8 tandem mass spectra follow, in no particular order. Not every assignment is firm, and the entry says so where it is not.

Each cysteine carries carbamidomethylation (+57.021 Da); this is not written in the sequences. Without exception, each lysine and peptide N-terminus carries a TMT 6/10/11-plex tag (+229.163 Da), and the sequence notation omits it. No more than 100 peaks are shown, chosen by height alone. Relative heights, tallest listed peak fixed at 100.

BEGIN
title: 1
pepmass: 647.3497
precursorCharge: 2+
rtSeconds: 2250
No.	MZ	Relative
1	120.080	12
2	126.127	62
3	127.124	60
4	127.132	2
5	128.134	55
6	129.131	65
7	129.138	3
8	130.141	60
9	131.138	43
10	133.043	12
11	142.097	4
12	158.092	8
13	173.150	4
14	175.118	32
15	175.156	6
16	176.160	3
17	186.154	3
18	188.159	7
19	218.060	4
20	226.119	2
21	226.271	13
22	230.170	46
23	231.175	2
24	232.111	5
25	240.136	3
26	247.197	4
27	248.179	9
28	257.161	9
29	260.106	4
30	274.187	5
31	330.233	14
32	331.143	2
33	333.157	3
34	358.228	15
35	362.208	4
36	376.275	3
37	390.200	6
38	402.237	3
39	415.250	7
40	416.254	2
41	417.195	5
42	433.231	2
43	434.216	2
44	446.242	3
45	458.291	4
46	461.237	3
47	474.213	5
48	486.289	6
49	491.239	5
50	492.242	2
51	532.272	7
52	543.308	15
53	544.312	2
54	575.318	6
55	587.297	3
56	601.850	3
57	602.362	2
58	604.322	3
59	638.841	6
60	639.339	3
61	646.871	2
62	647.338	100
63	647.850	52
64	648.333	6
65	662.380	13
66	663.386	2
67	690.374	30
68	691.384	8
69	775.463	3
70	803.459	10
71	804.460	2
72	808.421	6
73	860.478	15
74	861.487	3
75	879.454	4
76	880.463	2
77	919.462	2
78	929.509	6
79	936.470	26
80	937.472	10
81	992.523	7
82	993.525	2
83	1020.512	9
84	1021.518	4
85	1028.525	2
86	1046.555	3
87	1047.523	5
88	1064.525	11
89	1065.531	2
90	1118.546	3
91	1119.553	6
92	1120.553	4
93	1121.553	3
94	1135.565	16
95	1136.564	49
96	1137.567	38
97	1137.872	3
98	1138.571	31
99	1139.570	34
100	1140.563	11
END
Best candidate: QGAGFLGCVR
Conf.: confident, 99%
Other candidates: -
Calculated monoisotopic mass: 1292.6862 Da | Mass error: -1.1 ppm | Explained intensity: 60% | Order taken from the database: none
Fragment assignments:
* 120.080 = Imm-F
* 126.127 = reporter
* 127.124 = reporter
* 127.132 = reporter
* 128.134 = reporter
* 129.131 = reporter
* 129.138 = reporter
* 130.141 = reporter
* 131.138 = reporter
* 133.043 = Imm-C(cam)
* 158.092 = y1-NH3
* 175.118 = y1
* 218.060 = internal GC
* 230.170 = whole tag
* 231.175 = whole tag M+1
* 232.111 = internal CV-CO
* 257.161 = y2-NH3
* 260.106 = internal CV
* 274.187 = y2
* 330.233 = a1
* 331.143 = internal LGC
* 333.157 = internal GAGF
* 358.228 = b1
* 415.250 = b2
* 416.254 = b2 M+1
* 417.195 = y3-NH3
* 434.216 = y3
* 458.291 = a3
* 474.213 = y4-NH3
* 486.289 = b3
* 491.239 = y4
* 492.242 = y4 M+1
* 543.308 = b4
* 544.312 = b4 M+1
* 587.297 = y5-NH3
* 604.322 = y5
* 638.841 = precursor-NH3(2+)
* 639.339 = precursor-NH3(2+) M+1
* 662.380 = a5
* 663.386 = a5 M+1
* 690.374 = b5
* 775.463 = a6
* 803.459 = b6
* 804.460 = b6 M+1
* 860.478 = b7
* 861.487 = b7 M+1
* 879.454 = y8
* 880.463 = y8 M+1
* 936.470 = y9
* 937.472 = y9 M+1
* 992.523 = a8
* 993.525 = a8 M+1
* 1020.512 = b8
* 1021.518 = b8 M+1

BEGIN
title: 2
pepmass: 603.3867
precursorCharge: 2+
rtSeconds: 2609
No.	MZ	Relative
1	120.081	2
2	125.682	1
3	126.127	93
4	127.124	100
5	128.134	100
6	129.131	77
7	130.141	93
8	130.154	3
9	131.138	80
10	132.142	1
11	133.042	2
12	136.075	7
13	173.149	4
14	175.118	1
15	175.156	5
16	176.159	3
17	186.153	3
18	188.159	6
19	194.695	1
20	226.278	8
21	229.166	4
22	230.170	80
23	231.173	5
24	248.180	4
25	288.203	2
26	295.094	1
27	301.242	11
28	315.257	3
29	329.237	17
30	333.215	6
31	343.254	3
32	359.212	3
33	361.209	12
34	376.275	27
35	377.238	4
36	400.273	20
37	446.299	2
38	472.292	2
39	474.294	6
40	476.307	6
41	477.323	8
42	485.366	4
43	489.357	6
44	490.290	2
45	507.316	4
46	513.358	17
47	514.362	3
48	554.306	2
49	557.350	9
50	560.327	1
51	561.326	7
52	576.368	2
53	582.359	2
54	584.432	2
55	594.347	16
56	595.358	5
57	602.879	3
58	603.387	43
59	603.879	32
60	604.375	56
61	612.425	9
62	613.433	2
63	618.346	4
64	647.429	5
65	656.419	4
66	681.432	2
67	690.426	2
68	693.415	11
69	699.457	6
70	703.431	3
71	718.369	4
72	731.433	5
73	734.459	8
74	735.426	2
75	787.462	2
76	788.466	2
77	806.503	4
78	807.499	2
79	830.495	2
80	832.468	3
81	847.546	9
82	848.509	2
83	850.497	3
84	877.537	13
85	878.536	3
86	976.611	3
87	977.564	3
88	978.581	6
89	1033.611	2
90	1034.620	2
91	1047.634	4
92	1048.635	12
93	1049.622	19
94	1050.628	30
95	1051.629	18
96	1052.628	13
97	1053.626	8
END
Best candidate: VAIVSMK
Conf.: confident, 99%
Other candidates: -
Calculated monoisotopic mass: 1204.7619 Da | Mass error: -2.5 ppm | Explained intensity: 67% | Protein's organism: Homo sapiens | Order taken from the database: none
Fragment assignments:
* 126.127 = reporter
* 127.124 = reporter
* 128.134 = reporter
* 129.131 = reporter
* 130.141 = reporter
* 131.138 = reporter
* 132.142 = reporter M+1
* 230.170 = whole tag
* 231.173 = whole tag M+1
* 301.242 = a1
* 329.237 = b1
* 376.275 = y1
* 400.273 = b2
* 485.366 = a3
* 490.290 = y2-NH3
* 507.316 = y2
* 513.358 = b3
* 514.362 = b3 M+1
* 584.432 = a4
* 594.347 = y3
* 603.387 = precursor(2+)
* 612.425 = b4
* 613.433 = b4 M+1
* 693.415 = y4
* 699.457 = b5
* 806.503 = y5
* 807.499 = y5 M+1
* 830.495 = b6
* 877.537 = y6
* 878.536 = y6 M+1

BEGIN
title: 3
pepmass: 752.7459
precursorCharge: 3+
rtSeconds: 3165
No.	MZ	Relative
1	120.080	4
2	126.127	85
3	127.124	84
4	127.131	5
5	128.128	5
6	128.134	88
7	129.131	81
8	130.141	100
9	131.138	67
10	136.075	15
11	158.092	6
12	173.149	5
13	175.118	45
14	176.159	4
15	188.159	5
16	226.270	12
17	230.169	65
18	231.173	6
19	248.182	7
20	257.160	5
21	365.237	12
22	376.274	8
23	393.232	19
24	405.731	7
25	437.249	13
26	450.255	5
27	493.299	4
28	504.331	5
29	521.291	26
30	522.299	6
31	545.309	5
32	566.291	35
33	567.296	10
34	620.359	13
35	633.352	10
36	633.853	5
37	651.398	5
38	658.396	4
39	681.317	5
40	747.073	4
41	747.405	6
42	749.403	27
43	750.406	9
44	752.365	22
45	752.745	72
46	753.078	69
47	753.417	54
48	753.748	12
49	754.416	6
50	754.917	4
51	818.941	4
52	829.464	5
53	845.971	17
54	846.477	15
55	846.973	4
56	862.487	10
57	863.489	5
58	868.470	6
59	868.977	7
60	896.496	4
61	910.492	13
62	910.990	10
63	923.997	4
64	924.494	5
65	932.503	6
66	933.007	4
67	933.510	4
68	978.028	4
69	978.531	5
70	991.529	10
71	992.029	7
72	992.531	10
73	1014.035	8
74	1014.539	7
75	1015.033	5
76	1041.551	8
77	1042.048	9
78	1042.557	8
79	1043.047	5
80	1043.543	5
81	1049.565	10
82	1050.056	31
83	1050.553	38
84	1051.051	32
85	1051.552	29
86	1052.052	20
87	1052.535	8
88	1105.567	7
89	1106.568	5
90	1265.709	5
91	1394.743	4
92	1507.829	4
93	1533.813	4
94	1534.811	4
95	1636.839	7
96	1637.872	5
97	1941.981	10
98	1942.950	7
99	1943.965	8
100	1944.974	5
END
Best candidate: YQVELENLKDEYVR
Conf.: confident, 99%
Other candidates: -
Calculated monoisotopic mass: 2255.2203 Da | Mass error: -2.0 ppm | Explained intensity: 76% | Protein's organism: Homo sapiens | Order taken from the database: L8-K9, Y12-V13
Fragment assignments:
* 126.127 = reporter
* 127.124 = reporter
* 127.131 = reporter
* 128.128 = reporter
* 128.134 = reporter
* 129.131 = reporter
* 130.141 = reporter
* 131.138 = reporter
* 136.075 = Imm-Y
* 158.092 = y1-NH3
* 175.118 = y1
* 230.169 = whole tag
* 231.173 = whole tag M+1
* 257.160 = y2-NH3
* 365.237 = a1
* 393.232 = b1
* 437.249 = y3
* 493.299 = a2
* 521.291 = b2
* 566.291 = y4
* 567.296 = y4 M+1
* 620.359 = b3
* 633.352 = y8(2+)
* 633.853 = y8(2+) M+1
* 681.317 = y5
* 747.073 = precursor-NH3(3+)
* 747.405 = precursor-NH3(3+) M+1
* 749.403 = b4
* 750.406 = b4 M+1
* 752.745 = precursor(3+)
* 753.078 = precursor(3+) M+1
* 753.417 = precursor(3+) M+2
* 753.748 = precursor(3+) M+3
* 818.941 = y11(2+)
* 845.971 = b10(2+)
* 846.477 = b10(2+) M+1
* 846.973 = b10(2+) M+2
* 862.487 = b5
* 863.489 = b5 M+1
* 868.470 = y12(2+)
* 868.977 = y12(2+) M+1
* 910.492 = b11(2+)
* 910.990 = b11(2+) M+1
* 923.997 = y13-NH3(2+)
* 924.494 = y13-NH3(2+) M+1
* 932.503 = y13(2+)
* 933.007 = y13(2+) M+1
* 933.510 = y13(2+) M+2
* 991.529 = b6
* 992.531 = b6 M+1
* 1041.551 = b13(2+)
* 1042.048 = b13(2+) M+1
* 1042.557 = b13(2+) M+2
* 1105.567 = b7
* 1106.568 = b7 M+1
* 1265.709 = y8
* 1394.743 = y9
* 1507.829 = y10

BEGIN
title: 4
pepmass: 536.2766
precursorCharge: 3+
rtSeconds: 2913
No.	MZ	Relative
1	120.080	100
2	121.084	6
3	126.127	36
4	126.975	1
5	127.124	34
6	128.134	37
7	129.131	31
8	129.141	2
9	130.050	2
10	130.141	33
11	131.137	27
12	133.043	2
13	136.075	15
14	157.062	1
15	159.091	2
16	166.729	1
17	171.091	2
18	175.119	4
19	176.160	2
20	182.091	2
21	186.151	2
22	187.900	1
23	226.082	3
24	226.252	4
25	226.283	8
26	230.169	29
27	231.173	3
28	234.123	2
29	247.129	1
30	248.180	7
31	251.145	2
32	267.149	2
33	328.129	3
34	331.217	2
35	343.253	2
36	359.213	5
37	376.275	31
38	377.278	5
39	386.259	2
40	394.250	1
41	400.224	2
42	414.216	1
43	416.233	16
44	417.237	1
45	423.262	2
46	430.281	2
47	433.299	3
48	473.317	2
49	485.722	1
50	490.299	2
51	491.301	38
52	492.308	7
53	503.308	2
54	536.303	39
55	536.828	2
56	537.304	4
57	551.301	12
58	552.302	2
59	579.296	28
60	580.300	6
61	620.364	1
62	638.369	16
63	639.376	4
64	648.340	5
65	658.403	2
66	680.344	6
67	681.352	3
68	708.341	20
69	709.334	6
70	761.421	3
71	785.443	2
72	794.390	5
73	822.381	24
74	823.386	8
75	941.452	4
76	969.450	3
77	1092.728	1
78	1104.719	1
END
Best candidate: EGYENFFDK
Conf.: confident, 99%
Other candidates: -
Calculated monoisotopic mass: 1605.8081 Da | Mass error: -0.1 ppm | Explained intensity: 81% | Protein's organism: Homo sapiens | Order taken from the database: none
Fragment assignments:
* 120.080 = Imm-F
* 121.084 = Imm-F M+1
* 126.127 = reporter
* 127.124 = reporter
* 128.134 = reporter
* 129.131 = reporter
* 129.141 = reporter
* 130.141 = reporter
* 131.137 = reporter
* 136.075 = Imm-Y
* 230.169 = whole tag
* 231.173 = whole tag M+1
* 331.217 = a1
* 359.213 = b1
* 376.275 = y1
* 377.278 = y1 M+1
* 416.233 = b2
* 417.237 = b2 M+1
* 491.301 = y2
* 492.308 = y2 M+1
* 551.301 = a3
* 552.302 = a3 M+1
* 579.296 = b3
* 580.300 = b3 M+1
* 620.364 = y3-H2O
* 638.369 = y3
* 639.376 = y3 M+1
* 680.344 = a4
* 681.352 = a4 M+1
* 708.341 = b4
* 785.443 = y4
* 794.390 = a5
* 822.381 = b5
* 823.386 = b5 M+1
* 941.452 = a6
* 969.450 = b6

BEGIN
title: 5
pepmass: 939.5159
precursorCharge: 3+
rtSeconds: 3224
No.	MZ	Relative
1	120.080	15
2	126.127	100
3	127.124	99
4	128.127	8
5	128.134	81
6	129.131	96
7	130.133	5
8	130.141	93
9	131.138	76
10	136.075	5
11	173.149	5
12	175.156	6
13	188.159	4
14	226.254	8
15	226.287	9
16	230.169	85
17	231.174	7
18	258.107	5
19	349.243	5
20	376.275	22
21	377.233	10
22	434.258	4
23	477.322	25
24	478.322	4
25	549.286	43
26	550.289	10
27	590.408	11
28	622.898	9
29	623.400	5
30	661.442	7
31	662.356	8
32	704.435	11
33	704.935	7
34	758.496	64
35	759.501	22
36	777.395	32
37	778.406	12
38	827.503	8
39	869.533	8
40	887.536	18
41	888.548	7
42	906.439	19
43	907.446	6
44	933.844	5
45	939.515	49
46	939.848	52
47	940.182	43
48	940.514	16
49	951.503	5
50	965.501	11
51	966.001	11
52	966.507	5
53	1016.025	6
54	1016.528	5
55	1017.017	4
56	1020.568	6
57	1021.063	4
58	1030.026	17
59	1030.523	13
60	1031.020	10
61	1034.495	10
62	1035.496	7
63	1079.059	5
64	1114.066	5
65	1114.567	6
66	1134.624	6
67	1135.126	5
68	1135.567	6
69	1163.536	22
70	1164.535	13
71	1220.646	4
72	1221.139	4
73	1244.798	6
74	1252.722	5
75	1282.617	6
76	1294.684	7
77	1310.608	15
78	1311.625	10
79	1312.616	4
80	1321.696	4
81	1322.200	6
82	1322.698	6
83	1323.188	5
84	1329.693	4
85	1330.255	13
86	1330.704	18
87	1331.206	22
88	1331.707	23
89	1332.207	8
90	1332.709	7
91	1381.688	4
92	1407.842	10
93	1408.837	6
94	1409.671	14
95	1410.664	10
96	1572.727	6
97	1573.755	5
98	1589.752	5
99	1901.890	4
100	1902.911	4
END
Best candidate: FGDLDEQEFVYKEPAITK
Conf.: confident, 99%
Other candidates: -
Calculated monoisotopic mass: 2815.5252 Da | Mass error: +0.2 ppm | Explained intensity: 85% | Order taken from the database: L4-D5
Fragment assignments:
* 120.080 = Imm-F
* 126.127 = reporter
* 127.124 = reporter
* 128.127 = reporter
* 128.134 = reporter
* 129.131 = reporter
* 130.133 = reporter
* 130.141 = reporter
* 131.138 = reporter
* 136.075 = Imm-Y
* 230.169 = whole tag
* 231.174 = whole tag M+1
* 258.107 = internal EQ
* 349.243 = a1
* 376.275 = y1
* 377.233 = b1
* 434.258 = b2
* 477.322 = y2
* 478.322 = y2 M+1
* 549.286 = b3
* 550.289 = b3 M+1
* 590.408 = y3
* 622.898 = y7(2+)
* 623.400 = y7(2+) M+1
* 661.442 = y4
* 704.435 = y8(2+)
* 704.935 = y8(2+) M+1
* 758.496 = y5
* 759.501 = y5 M+1
* 777.395 = b5
* 827.503 = y10(2+)
* 869.533 = y6-H2O
* 887.536 = y6
* 906.439 = b6
* 907.446 = b6 M+1
* 933.844 = precursor-NH3(3+)
* 939.515 = precursor(3+)
* 939.848 = precursor(3+) M+1
* 940.182 = precursor(3+) M+2
* 940.514 = precursor(3+) M+3
* 965.501 = b12(2+)
* 966.001 = b12(2+) M+1
* 966.507 = b12(2+) M+2
* 1020.568 = y13(2+)
* 1021.063 = y13(2+) M+1
* 1030.026 = b13(2+)
* 1030.523 = b13(2+) M+1
* 1031.020 = b13(2+) M+2
* 1034.495 = b7
* 1035.496 = b7 M+1
* 1114.066 = b15(2+)
* 1114.567 = b15(2+) M+1
* 1134.624 = y15(2+)
* 1135.126 = y15(2+) M+1
* 1163.536 = b8
* 1164.535 = b8 M+1
* 1220.646 = y17(2+)
* 1221.139 = y17(2+) M+1
* 1244.798 = y7
* 1282.617 = a9
* 1310.608 = b9
* 1407.842 = y8
* 1408.837 = y8 M+1
* 1409.671 = b10
* 1410.664 = b10 M+1
* 1572.727 = b11

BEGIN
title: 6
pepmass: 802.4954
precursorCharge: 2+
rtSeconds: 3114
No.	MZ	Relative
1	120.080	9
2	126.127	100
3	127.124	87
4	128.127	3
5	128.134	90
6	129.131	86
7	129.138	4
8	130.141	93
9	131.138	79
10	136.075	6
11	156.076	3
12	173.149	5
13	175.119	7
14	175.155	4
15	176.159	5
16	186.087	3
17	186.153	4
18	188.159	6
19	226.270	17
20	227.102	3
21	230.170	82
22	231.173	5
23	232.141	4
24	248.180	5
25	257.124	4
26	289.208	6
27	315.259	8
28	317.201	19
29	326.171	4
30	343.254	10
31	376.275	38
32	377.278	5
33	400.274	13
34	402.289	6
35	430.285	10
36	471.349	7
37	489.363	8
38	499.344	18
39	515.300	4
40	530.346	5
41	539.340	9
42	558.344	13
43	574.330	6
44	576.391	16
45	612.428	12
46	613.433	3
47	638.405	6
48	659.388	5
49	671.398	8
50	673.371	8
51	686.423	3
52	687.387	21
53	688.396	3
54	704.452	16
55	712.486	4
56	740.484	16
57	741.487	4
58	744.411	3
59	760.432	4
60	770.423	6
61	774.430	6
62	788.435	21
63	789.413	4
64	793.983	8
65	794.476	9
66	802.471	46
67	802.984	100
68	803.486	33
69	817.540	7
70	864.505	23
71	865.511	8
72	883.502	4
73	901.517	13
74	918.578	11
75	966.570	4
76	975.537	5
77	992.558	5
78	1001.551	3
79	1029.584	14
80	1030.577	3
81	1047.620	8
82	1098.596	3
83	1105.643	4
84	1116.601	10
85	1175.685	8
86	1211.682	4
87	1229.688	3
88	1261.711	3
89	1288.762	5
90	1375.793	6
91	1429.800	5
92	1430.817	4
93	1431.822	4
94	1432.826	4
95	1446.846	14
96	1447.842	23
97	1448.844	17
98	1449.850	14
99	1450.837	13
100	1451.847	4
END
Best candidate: LGVLQPEVYK
Conf.: confident, 99%
Other candidates: -
Calculated monoisotopic mass: 1602.9751 Da | Mass error: +0.7 ppm | Explained intensity: 56% | Protein's organism: Homo sapiens | Order taken from the database: P6-E7
Fragment assignments:
* 126.127 = reporter
* 127.124 = reporter
* 128.127 = reporter
* 128.134 = reporter
* 129.131 = reporter
* 129.138 = reporter
* 130.141 = reporter
* 131.138 = reporter
* 136.075 = Imm-Y
* 230.170 = whole tag
* 231.173 = whole tag M+1
* 315.259 = a1
* 326.171 = internal PEV
* 343.254 = b1
* 376.275 = y1
* 377.278 = y1 M+1
* 400.274 = b2
* 471.349 = a3
* 499.344 = b3
* 539.340 = y2
* 612.428 = b4
* 613.433 = b4 M+1
* 638.405 = y3
* 712.486 = a5
* 740.484 = b5
* 741.487 = b5 M+1
* 793.983 = precursor-NH3(2+)
* 864.505 = y5
* 865.511 = y5 M+1
* 966.570 = b7
* 975.537 = y6-NH3
* 992.558 = y6
* 1105.643 = y7
* 1211.682 = b9-NH3

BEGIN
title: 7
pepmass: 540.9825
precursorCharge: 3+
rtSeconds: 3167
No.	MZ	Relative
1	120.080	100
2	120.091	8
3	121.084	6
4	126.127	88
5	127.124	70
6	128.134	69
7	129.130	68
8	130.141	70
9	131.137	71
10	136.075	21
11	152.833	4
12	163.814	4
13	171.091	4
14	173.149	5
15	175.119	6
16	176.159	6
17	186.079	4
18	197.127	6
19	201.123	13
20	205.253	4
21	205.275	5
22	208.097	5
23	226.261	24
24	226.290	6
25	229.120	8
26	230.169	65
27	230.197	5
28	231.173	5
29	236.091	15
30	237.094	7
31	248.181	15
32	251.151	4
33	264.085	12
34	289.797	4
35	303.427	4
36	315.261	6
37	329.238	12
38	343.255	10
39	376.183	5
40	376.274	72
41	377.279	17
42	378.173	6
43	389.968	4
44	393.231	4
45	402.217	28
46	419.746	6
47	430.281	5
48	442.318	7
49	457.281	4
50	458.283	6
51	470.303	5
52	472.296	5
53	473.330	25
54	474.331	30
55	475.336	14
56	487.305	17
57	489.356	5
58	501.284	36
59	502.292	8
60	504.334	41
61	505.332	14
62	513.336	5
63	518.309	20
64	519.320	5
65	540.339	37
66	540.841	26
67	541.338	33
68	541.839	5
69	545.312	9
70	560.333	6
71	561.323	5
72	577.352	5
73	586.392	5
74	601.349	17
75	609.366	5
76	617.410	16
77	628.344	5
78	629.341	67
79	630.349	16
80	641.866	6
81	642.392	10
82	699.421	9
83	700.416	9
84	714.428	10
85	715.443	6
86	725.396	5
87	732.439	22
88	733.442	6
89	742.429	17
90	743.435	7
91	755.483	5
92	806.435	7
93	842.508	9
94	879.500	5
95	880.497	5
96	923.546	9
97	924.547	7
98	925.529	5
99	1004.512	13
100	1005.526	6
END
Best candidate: GDVQLFDLQK
Conf.: confident, 99%
Other candidates: -
Calculated monoisotopic mass: 1619.9289 Da | Mass error: -2.0 ppm | Explained intensity: 63% | Protein's organism: Homo sapiens | Order taken from the database: G1-D2
Fragment assignments:
* 120.080 = Imm-F
* 121.084 = Imm-F M+1
* 126.127 = reporter
* 127.124 = reporter
* 128.134 = reporter
* 129.130 = reporter
* 130.141 = reporter
* 131.137 = reporter
* 230.169 = whole tag
* 231.173 = whole tag M+1
* 376.183 = internal LFD
* 376.274 = y1
* 377.279 = y1 M+1
* 402.217 = b2
* 487.305 = y2-NH3
* 501.284 = b3
* 502.292 = b3 M+1
* 504.334 = y2
* 505.332 = y2 M+1
* 601.349 = y8-H2O(2+)
* 617.410 = y3
* 629.341 = b4
* 630.349 = b4 M+1
* 714.428 = y4-H2O
* 725.396 = b5-NH3
* 732.439 = y4
* 733.442 = y4 M+1
* 742.429 = b5
* 743.435 = b5 M+1
* 879.500 = y5
* 880.497 = y5 M+1
* 1004.512 = b7

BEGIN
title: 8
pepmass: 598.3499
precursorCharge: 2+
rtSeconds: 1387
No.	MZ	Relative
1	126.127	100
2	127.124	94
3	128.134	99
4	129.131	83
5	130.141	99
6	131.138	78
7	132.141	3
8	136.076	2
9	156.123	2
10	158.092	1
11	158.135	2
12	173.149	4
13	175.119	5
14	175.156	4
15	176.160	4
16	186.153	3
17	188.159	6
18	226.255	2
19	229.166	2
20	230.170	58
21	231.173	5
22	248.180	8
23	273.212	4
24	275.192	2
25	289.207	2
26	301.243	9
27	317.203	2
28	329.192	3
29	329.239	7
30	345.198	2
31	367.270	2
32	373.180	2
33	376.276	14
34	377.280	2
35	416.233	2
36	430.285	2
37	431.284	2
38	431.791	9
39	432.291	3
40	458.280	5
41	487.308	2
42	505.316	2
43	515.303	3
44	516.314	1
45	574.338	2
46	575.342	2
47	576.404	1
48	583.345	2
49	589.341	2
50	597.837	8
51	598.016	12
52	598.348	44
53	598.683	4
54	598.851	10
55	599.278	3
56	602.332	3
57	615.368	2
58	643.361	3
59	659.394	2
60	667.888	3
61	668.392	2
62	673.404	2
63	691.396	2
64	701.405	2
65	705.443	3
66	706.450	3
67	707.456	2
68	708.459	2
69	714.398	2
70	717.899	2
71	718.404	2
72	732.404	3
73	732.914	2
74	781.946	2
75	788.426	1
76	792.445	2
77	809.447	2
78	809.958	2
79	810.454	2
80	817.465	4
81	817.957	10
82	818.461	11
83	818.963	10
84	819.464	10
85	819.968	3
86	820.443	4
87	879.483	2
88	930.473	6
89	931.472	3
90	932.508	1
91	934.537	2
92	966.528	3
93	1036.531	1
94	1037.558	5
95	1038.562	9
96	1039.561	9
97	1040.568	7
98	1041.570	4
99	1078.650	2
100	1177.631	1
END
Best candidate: SSSEISK
Conf.: possible, 60%
Other candidates: -
Fragment assignments:
* 126.127 = reporter
* 127.124 = reporter
* 128.134 = reporter
* 129.131 = reporter
* 130.141 = reporter
* 131.138 = reporter
* 132.141 = reporter M+1
* 230.170 = whole tag
* 231.173 = whole tag M+1
* 289.207 = a1
* 317.203 = b1
* 376.276 = y1
* 377.280 = y1 M+1
* 589.341 = precursor-H2O(2+)
* 598.348 = precursor(2+)
* 598.851 = precursor(2+) M+1
* 705.443 = y4
* 706.450 = y4 M+1
* 707.456 = y4 M+2

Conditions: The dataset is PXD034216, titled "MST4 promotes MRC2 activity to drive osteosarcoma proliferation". The sample was taken from Homo sapiens. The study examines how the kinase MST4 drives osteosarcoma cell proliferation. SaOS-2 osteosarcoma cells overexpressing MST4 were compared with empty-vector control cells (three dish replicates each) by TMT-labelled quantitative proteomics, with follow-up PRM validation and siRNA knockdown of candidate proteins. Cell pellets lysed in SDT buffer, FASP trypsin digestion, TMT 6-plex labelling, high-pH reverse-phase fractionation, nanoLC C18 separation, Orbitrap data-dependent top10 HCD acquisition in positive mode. Experimental condition: strain: SaOS-2; material: osteosarcoma cells; tmt mix: MST4 overexpression and empty vector control, three replicates each. Enzymatic digestion was performed using trypsin. Measured on Orbitrap Fusion (HCD).